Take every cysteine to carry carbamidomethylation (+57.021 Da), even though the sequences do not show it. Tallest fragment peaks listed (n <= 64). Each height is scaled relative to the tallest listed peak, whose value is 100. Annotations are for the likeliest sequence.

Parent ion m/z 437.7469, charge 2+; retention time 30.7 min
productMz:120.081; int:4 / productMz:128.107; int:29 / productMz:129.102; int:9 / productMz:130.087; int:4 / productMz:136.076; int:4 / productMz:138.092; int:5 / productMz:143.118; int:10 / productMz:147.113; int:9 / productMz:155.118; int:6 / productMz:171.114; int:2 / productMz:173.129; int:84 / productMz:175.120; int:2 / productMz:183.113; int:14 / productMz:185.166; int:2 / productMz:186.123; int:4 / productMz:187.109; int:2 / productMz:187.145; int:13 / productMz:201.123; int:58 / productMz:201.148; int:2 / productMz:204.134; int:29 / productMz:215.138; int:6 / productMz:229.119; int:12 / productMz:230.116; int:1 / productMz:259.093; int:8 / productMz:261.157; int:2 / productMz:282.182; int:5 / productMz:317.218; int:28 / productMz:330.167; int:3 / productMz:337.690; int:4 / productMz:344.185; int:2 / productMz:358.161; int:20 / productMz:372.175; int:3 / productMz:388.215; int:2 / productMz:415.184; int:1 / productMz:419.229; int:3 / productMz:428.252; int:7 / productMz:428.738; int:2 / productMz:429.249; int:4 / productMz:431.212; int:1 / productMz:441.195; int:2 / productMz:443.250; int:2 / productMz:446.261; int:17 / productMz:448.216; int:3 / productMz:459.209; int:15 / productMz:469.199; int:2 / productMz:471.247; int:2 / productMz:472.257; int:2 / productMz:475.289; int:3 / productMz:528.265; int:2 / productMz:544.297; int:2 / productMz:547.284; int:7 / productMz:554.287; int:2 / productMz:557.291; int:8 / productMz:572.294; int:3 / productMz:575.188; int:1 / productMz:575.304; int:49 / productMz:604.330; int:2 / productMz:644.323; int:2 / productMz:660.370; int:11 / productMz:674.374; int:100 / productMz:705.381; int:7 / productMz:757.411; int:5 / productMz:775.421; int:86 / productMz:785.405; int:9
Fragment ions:
- 147.113: y1
- 204.134: y2
- 317.218: y3
- 446.261: y4
- 575.304: y5
- 674.374: y6
- 337.690: y6(2+)
- 775.421: y7
- 388.215: y7(2+)
- 201.123: b2
- 129.102: y1-H2O
- 130.087: y1-NH3
- 186.123: y2-H2O
- 187.109: y2-NH3
- 428.252: y4-H2O
- 557.291: y5-H2O
- 757.411: y7-H2O
- 183.113: b2-H2O
- 282.182: b3-H2O
- 173.129: a2
- 143.118: int. IG-CO
- 171.114: int. IG
- 229.119: int. VE
- 259.093: int. EE
- 330.167: int. TVE
- 358.161: int. VEE
- 372.175: int. EEI
- 459.209: int. TVEE
- 471.247: int. VEEI
Best candidate: VTVEEIGK (confidence 99%)
Mods: none; Formula: C38H67N9O14; Theoretical neutral mass: 873.4807 Da; Mass error: -1.7 ppm; Bond coverage: 7 of 7; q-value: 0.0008; Source protein: DNA, SC111 (AO090701000238, Q2U8Z1); Residues: 38-45; Taxon: Aspergillus oryzae; Order not fixed by the main ion series: none

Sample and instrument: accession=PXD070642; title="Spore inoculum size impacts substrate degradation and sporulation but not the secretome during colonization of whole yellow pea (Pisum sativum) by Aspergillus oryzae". The study covers Lathyrus oleraceus and Aspergillus oryzae RIB40. Recorded for this sample: material: aqueous extract of colonized pea; time: 7 days; medium: whole yellow pea (solid-state fermentation). Digest: trypsin. The mass spectrometer was Orbitrap Exploris 480.